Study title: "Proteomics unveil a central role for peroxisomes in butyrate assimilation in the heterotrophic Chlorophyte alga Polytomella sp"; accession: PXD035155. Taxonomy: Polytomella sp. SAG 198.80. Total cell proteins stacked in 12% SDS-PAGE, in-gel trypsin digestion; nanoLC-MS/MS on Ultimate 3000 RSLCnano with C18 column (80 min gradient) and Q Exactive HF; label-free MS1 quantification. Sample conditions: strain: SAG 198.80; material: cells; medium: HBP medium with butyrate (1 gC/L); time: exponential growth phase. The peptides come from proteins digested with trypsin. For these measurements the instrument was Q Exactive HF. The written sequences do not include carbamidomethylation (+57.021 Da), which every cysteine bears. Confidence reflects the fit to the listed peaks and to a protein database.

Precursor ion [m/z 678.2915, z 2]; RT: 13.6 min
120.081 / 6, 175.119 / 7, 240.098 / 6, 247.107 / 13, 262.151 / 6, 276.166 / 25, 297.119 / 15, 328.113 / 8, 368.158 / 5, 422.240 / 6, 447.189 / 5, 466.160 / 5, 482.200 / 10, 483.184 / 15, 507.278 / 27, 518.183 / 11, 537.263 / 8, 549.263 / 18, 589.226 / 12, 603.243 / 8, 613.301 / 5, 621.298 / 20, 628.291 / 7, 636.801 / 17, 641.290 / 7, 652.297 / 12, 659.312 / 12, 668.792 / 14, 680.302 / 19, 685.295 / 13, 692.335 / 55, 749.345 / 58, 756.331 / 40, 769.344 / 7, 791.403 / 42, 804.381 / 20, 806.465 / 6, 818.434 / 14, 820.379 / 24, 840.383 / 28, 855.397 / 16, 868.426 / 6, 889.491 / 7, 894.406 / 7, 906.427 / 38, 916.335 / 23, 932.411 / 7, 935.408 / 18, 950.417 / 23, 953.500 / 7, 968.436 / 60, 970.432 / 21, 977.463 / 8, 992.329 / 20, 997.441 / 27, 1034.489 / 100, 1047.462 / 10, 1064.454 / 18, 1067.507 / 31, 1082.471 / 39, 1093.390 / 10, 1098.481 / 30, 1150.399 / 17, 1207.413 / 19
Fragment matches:
422.240 → y3 +FQK
537.263 → y4 +D
652.297 → y5 +D
749.345 → y6 +P
820.379 → y7 +A
935.408 → y8 +D
1064.454 → y9 +E
518.183 → b4-18
589.226 → b5-18
916.335 → b8-18
120.081 → Imm-F
Putative peptide: QYEDAPDDFQK
ID confidence: 99%
Elemental formula: C59H82N14O23; Calculated monoisotopic mass: 1354.5677 Da; Precursor error: +0.5 ppm; Intensity explained: 16%; Source protein: Peroxin-19 (PPAR00522_LOCUS22129, A0A7S0VN39); Protein positions: 299-309; Order not shown by the fragments: Q1-Y2, F9-K11
Probable second peptide in the scan: TALVQAQESYSR [z=2] - y1 175.119, y2 262.151, y5 641.290, y6 769.344, y7 840.383, y8 968.436, y9 1067.507